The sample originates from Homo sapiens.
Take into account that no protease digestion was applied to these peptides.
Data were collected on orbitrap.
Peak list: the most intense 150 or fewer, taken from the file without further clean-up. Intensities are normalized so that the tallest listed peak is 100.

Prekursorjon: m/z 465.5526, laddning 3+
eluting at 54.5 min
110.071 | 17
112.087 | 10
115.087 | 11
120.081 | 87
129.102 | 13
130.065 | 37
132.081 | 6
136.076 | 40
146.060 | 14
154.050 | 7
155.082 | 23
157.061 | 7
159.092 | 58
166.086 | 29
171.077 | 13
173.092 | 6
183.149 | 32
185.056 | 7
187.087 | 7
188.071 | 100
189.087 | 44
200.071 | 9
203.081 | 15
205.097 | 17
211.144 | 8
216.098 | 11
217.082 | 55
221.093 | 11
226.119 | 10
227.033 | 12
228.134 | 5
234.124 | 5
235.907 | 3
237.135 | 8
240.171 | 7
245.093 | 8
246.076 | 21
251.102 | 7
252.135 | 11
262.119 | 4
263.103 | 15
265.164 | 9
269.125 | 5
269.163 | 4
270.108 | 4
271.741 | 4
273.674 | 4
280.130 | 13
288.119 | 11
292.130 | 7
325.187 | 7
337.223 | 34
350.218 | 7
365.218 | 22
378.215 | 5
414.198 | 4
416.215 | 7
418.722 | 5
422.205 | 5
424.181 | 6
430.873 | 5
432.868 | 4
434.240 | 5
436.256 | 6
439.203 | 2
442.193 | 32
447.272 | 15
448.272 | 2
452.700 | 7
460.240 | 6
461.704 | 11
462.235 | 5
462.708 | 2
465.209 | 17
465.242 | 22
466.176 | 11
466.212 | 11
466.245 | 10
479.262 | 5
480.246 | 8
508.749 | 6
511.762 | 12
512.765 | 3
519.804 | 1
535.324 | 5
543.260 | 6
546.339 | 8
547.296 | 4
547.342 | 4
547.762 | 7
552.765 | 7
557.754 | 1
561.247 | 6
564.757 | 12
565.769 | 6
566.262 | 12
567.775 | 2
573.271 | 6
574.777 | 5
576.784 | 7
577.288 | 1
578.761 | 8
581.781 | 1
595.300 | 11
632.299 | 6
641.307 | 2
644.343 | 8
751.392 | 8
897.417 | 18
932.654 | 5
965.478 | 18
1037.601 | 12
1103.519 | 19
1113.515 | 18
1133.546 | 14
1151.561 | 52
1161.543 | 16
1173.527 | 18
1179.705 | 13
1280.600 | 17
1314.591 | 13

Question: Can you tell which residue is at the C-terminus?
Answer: Tryptophan (W).

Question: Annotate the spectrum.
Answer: 112.09 (imm(R-17)); 120.08 (imm(F)); 159.09 (imm(W)); 187.09 (y_1-18); 205.10 (y_1); 216.10 (a_2); 292.13 (y_2); 439.20 (y_3); 511.76 (y_8^2); 543.26 (b_9-18^2); 567.78 (y_9-17^2); 577.29 (y_4-18); 595.30 (y_4); 632.30 (y_10-17^2); 751.39 (y_6); 1103.52 (b_9); 1133.55 (y_9-18); 1151.56 (y_9); 1173.53 (b_10-17); 1280.60 (y_10)

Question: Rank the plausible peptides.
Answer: NEERDGVRFSW
Confidence: 0.99

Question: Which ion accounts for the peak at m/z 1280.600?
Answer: That peak, m/z 1280.600, is y_10: the last 10 residues (EERDGVRFSW), charge 1+.

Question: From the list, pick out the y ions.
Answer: y1, y2, y3, y4, y6, y8, y9 and y10.

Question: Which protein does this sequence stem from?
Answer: Protein transport protein Sec23A (SEC23A, Q15436), residues 11 to 21 (other genes whose proteins hold it: 1).